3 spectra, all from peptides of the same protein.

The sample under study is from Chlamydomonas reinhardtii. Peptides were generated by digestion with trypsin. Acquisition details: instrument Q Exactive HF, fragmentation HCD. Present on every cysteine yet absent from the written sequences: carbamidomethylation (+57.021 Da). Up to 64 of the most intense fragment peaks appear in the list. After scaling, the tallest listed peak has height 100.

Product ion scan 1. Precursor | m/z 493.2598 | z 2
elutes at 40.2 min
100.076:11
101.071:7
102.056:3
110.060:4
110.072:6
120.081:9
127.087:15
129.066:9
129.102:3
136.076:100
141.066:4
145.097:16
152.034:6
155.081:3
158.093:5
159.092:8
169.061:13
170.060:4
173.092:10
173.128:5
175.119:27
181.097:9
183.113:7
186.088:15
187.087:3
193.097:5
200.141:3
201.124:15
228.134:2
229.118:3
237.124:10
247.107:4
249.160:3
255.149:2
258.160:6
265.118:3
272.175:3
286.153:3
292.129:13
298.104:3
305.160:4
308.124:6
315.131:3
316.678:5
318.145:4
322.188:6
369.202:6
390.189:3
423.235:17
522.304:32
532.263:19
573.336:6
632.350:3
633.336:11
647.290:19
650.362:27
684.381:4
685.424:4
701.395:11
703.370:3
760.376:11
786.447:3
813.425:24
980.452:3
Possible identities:
1. ATYQVTFR 99%
Ion assignments: 136.076 -> immonium Y | 522.304 -> y4 | 175.119 -> y1 | 650.362 -> y5 | 813.425 -> y6 | 423.235 -> y3 | 145.097 -> a2 | 201.124 -> int(VT) | 292.129 -> int(YQ) | 633.336 -> y5-NH3 | 173.092 -> b2 | 237.124 -> int(TY-CO) | 120.081 -> immonium F | 101.071 -> immonium Q | 183.113 -> int(VT-H2O) | 322.188 -> y2 | 173.128 -> int(VT-CO) | 158.093 -> y1-NH3 | 316.678 -> y5-H2O^2 | 318.145 -> b3-H2O | 305.160 -> y2-NH3 | 247.107 -> int(TY-H2O) | 155.081 -> b2-H2O | 632.350 -> y5-H2O | 265.118 -> int(TY) | 200.141 -> int(QV-CO) | 228.134 -> int(QV)

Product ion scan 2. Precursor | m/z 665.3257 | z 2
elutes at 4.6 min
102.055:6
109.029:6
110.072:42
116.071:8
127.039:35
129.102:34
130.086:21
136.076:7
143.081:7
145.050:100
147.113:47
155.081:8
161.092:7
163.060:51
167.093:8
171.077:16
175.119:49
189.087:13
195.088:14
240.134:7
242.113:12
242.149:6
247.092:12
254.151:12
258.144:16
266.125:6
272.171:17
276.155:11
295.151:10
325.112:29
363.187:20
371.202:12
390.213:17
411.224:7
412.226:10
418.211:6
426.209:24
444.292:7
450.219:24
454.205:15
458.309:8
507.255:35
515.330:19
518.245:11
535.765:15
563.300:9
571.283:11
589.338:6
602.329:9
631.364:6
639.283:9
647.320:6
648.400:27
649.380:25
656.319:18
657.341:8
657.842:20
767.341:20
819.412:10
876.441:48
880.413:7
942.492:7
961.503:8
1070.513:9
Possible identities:
1. STAGHGGAQLSSEK 99%
Ion assignments: 876.441 -> y9 | 147.113 -> y1 | 110.072 -> immonium H | 507.255 -> y10^2 | 129.102 -> y1-H2O | 426.209 -> a5 | 450.219 -> y4 | 130.086 -> y1-NH3 | 767.341 -> b9 | 363.187 -> y3 | 656.319 -> p-H2O^2 | 258.144 -> y2-H2O | 171.077 -> b2-H2O | 535.765 -> y11^2 | 454.205 -> b5 | 189.087 -> b2 | 242.113 -> b3-H2O | 276.155 -> y2 | 571.283 -> y12^2 | 819.412 -> y8 | 1070.513 -> y11 | 563.300 -> y5 | 639.283 -> b8 | 161.092 -> a2 | 266.125 -> int(AGH) | 102.055 -> immonium E

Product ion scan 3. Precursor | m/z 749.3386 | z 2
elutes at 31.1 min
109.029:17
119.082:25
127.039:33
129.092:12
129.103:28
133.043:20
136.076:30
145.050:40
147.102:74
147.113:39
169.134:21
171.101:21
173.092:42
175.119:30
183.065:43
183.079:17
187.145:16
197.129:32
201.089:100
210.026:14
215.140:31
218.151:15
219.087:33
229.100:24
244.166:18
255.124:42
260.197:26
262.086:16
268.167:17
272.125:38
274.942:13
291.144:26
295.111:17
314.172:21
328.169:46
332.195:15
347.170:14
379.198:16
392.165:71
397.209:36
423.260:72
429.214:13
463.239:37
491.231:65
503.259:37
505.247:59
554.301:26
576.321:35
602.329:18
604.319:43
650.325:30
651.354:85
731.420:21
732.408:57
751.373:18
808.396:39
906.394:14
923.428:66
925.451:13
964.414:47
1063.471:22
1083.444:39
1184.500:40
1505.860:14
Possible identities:
1. EALTCN(deam)GTFGNNAK 99%
Ion assignments: 201.089 -> b2 | 923.428 -> y9 | 173.092 -> a2 | 1184.500 -> y11 | 147.113 -> y1 | 808.396 -> y8 | 1083.444 -> y10 | 503.259 -> y5 | 397.209 -> b4-H2O | 650.325 -> y6 | 129.103 -> y1-H2O | 314.172 -> b3 | 133.043 -> immonium C(cam) | 751.373 -> y7 | 183.079 -> b2-H2O | 332.195 -> y3 | 218.151 -> y2 | 906.394 -> y9-NH3 | 429.214 -> y4-NH3

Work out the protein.
Uncharacterized protein (CHLRE_01g025400v5, A0A2K3E6E5).